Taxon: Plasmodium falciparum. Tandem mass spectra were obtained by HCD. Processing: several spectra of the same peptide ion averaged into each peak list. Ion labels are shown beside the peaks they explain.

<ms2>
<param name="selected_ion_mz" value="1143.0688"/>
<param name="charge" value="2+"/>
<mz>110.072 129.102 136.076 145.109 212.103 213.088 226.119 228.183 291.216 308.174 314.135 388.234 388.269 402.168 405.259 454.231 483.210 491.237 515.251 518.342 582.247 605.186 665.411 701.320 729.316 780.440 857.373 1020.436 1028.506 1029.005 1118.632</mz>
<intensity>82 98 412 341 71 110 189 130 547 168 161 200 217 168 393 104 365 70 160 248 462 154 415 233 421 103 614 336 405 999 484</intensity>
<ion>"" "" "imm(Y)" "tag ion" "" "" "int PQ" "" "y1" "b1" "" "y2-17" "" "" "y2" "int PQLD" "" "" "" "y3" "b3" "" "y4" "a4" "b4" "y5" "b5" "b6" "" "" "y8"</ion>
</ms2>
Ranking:
1. [+144.1021]-YC[+57.0215]NFQYFPQLDFLNK[+144.1021] (0.99)
Molecular formula: C103[13C]6H153N23[15N]2O27S; Calculated mass: 2284.1230 Da; Bonds covered: 11 of 14